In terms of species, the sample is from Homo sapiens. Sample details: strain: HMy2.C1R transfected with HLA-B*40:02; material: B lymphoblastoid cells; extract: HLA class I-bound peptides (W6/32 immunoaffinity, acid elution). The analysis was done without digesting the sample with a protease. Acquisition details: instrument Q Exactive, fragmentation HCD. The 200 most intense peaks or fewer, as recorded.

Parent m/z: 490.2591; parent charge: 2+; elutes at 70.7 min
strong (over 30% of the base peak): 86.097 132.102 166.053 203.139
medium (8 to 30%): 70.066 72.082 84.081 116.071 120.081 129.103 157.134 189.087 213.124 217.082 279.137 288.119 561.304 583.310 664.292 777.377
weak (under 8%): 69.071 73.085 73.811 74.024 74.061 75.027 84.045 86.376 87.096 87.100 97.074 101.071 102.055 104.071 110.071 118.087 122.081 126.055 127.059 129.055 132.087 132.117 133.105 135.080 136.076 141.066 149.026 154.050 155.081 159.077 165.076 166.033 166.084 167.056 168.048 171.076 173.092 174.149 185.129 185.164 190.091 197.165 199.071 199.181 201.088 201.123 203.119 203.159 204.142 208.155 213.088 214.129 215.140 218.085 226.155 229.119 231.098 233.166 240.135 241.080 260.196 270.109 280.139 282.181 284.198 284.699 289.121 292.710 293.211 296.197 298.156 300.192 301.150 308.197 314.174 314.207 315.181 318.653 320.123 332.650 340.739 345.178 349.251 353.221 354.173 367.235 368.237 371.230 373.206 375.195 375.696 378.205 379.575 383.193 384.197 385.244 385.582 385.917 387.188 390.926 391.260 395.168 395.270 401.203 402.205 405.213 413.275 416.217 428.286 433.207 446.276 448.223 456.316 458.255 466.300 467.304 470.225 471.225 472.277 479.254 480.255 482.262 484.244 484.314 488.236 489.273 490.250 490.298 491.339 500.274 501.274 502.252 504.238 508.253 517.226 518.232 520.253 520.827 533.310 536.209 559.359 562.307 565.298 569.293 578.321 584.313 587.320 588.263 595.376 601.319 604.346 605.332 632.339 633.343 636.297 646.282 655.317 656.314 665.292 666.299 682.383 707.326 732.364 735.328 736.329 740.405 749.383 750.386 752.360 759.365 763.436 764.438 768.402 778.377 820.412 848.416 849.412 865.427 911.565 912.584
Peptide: SEKGDFIAL, probability 0.99
Calculated monoisotopic mass: 978.5022 Da
Precursor mass error: +1.5 ppm
Intensity explained: 46%
Cleavages seen: 7 of 8
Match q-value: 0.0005
Protein match: Hexokinase-1 (HK1, P19367)
Order not shown by the fragments: S1-E2
Marked peaks:
ion	m/z
y_1	132.102
y_2	203.139
y_5	578.321
y_7	763.436
b_2	217.082
b_3	345.178
b_5	517.226
b_6	664.292
b_6 2+	332.650
b_7	777.377
b_8	848.416
y_2-H2O	185.129
b_2-H2O	199.071
b_6-H2O	646.282
b_7-H2O	759.365
a_2	189.087
a_6	636.297
a_7	749.383
internal-KGD	301.150
internal-GDF	320.123
internal-GDFI	433.207
internal-KGDF	448.223
Imm-E-H2O	84.045
Imm-K-NH3	84.081
Imm-L/I	86.097
Imm-E	102.055
Imm-F	120.081
Imm-L/I iso1	87.100
y_1 iso1	133.105
a_2 iso1	190.091
y_2 iso1	204.142
b_2 iso1	218.085
b_5 iso1	518.232
b_6 iso1	665.292
b_6 iso2	666.299
a_7 iso1	750.386
y_7 iso1	764.438
b_7 iso1	778.377
b_8 iso1	849.412